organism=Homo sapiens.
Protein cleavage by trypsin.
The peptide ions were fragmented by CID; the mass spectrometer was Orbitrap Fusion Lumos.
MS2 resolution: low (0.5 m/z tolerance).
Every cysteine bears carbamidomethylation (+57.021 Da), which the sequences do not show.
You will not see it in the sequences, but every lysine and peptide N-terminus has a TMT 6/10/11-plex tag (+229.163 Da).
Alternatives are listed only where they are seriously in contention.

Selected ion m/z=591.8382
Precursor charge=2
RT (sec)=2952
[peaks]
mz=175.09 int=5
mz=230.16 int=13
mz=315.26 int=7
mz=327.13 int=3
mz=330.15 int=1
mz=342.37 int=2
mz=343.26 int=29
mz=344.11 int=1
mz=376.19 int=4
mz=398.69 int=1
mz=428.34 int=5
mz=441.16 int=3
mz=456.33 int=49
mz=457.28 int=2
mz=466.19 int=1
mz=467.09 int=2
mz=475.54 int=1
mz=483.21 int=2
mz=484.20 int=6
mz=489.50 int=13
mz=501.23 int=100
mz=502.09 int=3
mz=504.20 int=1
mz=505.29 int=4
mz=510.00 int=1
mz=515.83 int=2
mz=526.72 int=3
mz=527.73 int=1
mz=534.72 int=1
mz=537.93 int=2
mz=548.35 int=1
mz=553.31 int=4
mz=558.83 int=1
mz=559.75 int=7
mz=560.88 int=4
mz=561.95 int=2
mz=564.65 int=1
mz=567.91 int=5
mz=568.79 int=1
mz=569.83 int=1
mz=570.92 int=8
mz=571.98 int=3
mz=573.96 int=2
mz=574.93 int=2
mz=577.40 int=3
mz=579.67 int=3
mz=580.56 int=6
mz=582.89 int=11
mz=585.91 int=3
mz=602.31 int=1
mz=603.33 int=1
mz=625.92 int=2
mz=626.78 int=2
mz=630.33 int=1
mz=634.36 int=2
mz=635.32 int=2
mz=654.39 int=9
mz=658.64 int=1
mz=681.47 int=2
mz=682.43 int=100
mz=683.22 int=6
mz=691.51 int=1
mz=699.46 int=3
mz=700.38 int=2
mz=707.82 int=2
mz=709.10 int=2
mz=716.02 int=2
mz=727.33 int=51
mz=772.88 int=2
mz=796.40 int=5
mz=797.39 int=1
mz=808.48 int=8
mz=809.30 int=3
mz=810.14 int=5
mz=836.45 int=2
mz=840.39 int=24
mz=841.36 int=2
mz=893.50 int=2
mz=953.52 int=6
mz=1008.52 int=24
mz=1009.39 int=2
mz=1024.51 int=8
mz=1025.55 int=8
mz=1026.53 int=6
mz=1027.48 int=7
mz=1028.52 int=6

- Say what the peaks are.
  175.09 = y1 +R; 501.23 = y5; 727.33 = y7 +PE; 840.39 = y8 +L; 343.26 = b1 +L; 456.33 = b2 +L; 553.31 = b3 +P; 682.43 = b4 +E; 836.45 = b6 +PG; 893.50 = b7 +G; 1008.52 = b8 +D; 483.21 = y5-H2O; 484.20 = y5-NH3; 315.26 = a1; 428.34 = a2; 654.39 = a4; 808.48 = a6; 582.89 = prec-H2O(2+); 457.28 = b2 13C; 502.09 = y5 13C; 841.36 = y8 13C; 1009.39 = b8 13C

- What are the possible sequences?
  LLPEPGGDR (confident, 99%)

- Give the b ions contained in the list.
  b1, b2, b3, b4, b6, b7 and b8.

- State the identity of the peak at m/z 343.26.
  m/z: 343.26 | Ion: b1 | Description: the first residue (L), charge 1+